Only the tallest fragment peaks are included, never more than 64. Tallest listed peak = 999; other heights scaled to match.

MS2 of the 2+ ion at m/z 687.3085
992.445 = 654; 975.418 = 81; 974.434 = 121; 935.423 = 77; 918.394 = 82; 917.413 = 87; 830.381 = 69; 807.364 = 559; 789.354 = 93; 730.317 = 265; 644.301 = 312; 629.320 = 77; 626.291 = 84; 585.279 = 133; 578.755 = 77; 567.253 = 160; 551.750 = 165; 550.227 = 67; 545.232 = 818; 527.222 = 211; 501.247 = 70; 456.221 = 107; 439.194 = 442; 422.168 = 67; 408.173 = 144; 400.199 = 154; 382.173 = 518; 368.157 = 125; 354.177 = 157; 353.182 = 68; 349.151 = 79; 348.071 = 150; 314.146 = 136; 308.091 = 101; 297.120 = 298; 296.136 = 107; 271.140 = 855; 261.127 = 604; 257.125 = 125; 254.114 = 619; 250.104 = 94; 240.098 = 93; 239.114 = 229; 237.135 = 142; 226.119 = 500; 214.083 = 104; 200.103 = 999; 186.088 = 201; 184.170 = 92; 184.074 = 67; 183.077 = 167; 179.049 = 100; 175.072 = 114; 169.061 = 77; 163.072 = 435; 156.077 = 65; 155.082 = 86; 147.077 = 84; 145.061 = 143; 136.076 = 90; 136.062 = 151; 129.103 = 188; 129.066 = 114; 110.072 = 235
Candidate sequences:
1. (pyro)-QAAQGQYVHTGSSG (prob. 99%)
Monoisotopic mass: 1372.6008 Da
Share of listed intensity explained: 79%
Cleavages seen: 10 of 13
Source protein: Fructose-bisphosphate aldolase B (Aldob, Q91Y97)
Location: 337-350
Species: Mus musculus
Residues the ladder does not order: Q1-A2, T10-G11, S13-G14
Ions assigned:
992.445 = 654 "y10"; 975.418 = 81 "y10-17"; 974.434 = 121 "y10-18"; 935.423 = 77 "y9"; 918.394 = 82 "y9-17"; 917.413 = 87 "y9-18"; 830.381 = 69 "unassigned"; 807.364 = 559 "y8"; 789.354 = 93 "y8-18"; 730.317 = 265 "b7"; 644.301 = 312 "y7"; 629.320 = 77 "unassigned"; 626.291 = 84 "y7-18"; 585.279 = 133 "unassigned"; 578.755 = 77 "unassigned"; 567.253 = 160 "b6"; 551.750 = 165 "y11-18^2"; 550.227 = 67 "b6-17"; 545.232 = 818 "y6"; 527.222 = 211 "y6-18"; 501.247 = 70 "internal YVHT"; 456.221 = 107 "unassigned"; 439.194 = 442 "b5"; 422.168 = 67 "b5-17"; 408.173 = 144 "y5"; 400.199 = 154 "internal YVH"; 382.173 = 518 "b4"; 368.157 = 125 "unassigned"; 354.177 = 157 "a4"; 353.182 = 68 "unassigned"; 349.151 = 79 "internal GQY"; 348.071 = 150 "unassigned"; 314.146 = 136 "internal QGQ"; 308.091 = 101 "unassigned"; 297.120 = 298 "unassigned"; 296.136 = 107 "internal HTG"; 271.140 = 855 "internal AAQ"; 261.127 = 604 "unassigned"; 257.125 = 125 "internal AQG"; 254.114 = 619 "b3"; 250.104 = 94 "y3"; 240.098 = 93 "unassigned"; 239.114 = 229 "internal HT"; 237.135 = 142 "internal VH"; 226.119 = 500 "a3"; 214.083 = 104 "unassigned"; 200.103 = 999 "internal AQ"; 186.088 = 201 "internal QG"; 184.170 = 92 "unassigned"; 184.074 = 67 "unassigned"; 183.077 = 167 "b2"; 179.049 = 100 "unassigned"; 175.072 = 114 "internal SS"; 169.061 = 77 "unassigned"; 163.072 = 435 "y2"; 156.077 = 65 "unassigned"; 155.082 = 86 "a2"; 147.077 = 84 "internal SS-28"; 145.061 = 143 "y2-18"; 136.076 = 90 "immonium Y"; 136.062 = 151 "unassigned"; 129.103 = 188 "unassigned"; 129.066 = 114 "unassigned"; 110.072 = 235 "immonium H"

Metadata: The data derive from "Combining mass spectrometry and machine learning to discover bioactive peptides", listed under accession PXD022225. Source species: Mus musculus. Peptidome map of seven metabolically active mouse tissues (liver, muscle, ileum, brain, pancreas, epididymal and subcutaneous fat) from four diabetes-research mouse groups: leptin receptor-deficient db/db versus db/+ on C57BL/KS, and C57BL/6J on low-fat versus high-fat diet, with 12 animals per group. The data were used to train a machine learning model that ranks candidate bioactive peptides, some of which were then tested for function. No protease step here; the peptides were measured undigested. Ion dissociation was performed by HCD.